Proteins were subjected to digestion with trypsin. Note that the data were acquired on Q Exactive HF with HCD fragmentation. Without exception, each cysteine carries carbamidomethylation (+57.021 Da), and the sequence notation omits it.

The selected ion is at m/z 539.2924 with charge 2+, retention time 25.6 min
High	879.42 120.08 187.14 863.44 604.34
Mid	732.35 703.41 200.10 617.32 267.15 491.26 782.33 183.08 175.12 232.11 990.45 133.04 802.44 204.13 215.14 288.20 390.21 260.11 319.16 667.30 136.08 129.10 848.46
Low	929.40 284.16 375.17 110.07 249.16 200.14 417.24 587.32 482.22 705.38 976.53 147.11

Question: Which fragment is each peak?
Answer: y(1) +R = 175.12, y(4) +GAS = 390.21, y(5) +T = 491.26, y(6) +L = 604.34, y(7) +V = 703.41, y(8) +C = 863.44, y(9) +L = 976.53, b(2) +TL = 215.14, b(3) +C = 375.17, b(5) +VL = 587.32, a(2) = 187.14, imm. C(cam) = 133.04

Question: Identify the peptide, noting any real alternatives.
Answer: TLCVLTGASR - secure
Looks chimeric with: FFDANYDGK, 2+, precursor 538.74. Ions: y(1) = 147.11, y(2) = 204.13, y(3) = 319.16, y(4) = 482.22, y(6) = 667.30, y(7) = 782.33, y(8) = 929.40